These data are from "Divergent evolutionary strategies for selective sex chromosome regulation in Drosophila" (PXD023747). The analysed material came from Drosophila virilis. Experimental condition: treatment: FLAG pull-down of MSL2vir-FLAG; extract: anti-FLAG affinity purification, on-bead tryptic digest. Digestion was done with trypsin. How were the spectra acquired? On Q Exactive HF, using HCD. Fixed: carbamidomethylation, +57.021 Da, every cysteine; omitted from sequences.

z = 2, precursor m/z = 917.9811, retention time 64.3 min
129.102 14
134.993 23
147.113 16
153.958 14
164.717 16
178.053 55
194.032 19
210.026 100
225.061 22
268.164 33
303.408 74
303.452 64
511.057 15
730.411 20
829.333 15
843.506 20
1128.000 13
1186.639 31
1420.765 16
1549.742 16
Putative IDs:
* ATIESFSQQLNAADLVK 0.90
Precursor error: +0.2 ppm
Backbone bonds with an ion: 5 of 16
Species: Drosophila virilis
Order not fixed by the main ion series: A1-E4, S5-F6, S7-Q9, N11-V16
Ion assignments: 129.102 [y1-H2O], 147.113 [y1], 268.164 [b3-H2O], 730.411 [y7], 843.506 [y8], 1186.639 [y11], 1420.765 [y13]